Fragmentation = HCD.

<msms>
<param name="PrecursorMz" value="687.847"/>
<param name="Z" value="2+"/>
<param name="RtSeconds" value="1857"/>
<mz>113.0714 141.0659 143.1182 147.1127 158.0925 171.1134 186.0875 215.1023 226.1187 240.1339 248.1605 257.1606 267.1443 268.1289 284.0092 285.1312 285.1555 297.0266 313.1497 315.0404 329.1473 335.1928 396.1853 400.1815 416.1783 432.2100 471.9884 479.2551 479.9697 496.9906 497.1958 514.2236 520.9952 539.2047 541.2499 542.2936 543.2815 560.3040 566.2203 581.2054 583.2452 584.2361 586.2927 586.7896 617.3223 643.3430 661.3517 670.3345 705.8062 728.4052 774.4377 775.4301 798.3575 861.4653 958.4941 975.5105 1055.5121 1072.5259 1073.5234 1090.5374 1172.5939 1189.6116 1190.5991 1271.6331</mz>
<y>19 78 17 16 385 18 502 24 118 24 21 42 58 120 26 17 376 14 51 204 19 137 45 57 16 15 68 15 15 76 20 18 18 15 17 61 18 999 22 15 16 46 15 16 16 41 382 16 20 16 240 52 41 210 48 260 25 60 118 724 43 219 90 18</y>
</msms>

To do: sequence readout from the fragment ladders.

The 2+ precursor ion, m/z 687.847, has neutral mass 1373.679 Da.

Reading from the C-terminal end, the y series starts at water plus a proton (19.018):
y1 147.1127: +128.0949 = K
y2 248.1605: +101.0478 = T
y3 335.1928: +87.0323 = S
y5 560.3040: +225.1112 = tentatively P + Q, order unknown
y6 661.3517: +101.0477 = T
y7 774.4377: +113.0860 = L/I
y8 861.4653: +87.0276 = S
y9 975.5105: +114.0452 = N
y10 1090.5374: +115.0269 = possibly D
y11 1189.6116: +99.0742 = V
Intact peptide (MH+) less the final y ion: 185.08 = tentatively A + N, or G + Q, order unknown

The b ladder begins at 1.007 (a proton) and is read from the N-terminus:
b2 186.0875: +185.0802 = tentatively A + N, or G + Q, order unknown
b3 285.1555: +99.0680 = V
b4 400.1815: +115.0260 = possibly D
b5 514.2236: +114.0421 = N

The steps fix <185.0802>V<115.0260>NSLT<225.1112>STK, where a mass stands for residues that they leave open. Each L may be isoleucine.

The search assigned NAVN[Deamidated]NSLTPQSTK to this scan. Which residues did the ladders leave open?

NA weighs 185.080, for the gap of 185.0802.
N[Deamidated] weighs 115.027, for the gap of 115.0260.
PQ weighs 225.111, for the gap of 225.1112.
Total: 1373.679 Da calculated, 1373.679 Da from the precursor.

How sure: 0.99
Annotated peaks: 147.1127 y1; 248.1605 y2; 335.1928 y3; 560.3040 y5; 661.3517 y6; 774.4377 y7; 861.4653 y8; 975.5105 y9; 1090.5374 y10; 1189.6116 y11; 186.0875 b2; 285.1555 b3; 400.1815 b4; 514.2236 b5; 542.2936 y5-H2O; 543.2815 y5-NH3; 643.3430 y6-H2O; 479.2551 y9-H2O++; 1072.5259 y10-H2O; 586.7896 y11-NH3++; 267.1443 b3-H2O; 268.1289 b3-NH3; 497.1958 b5-NH3; 583.2452 b6-H2O; 584.2361 b6-NH3; 798.3575 b8-NH3; 158.0925 a2; 257.1606 a3; 143.1182 int(AV-CO); 171.1134 int(AV); 215.1023 int(VN[Deamidated]); 226.1187 int(PQ); 313.1497 int(PQS); 329.1473 int(VN[Deamidated]N); 416.1783 int(VN[Deamidated]NS)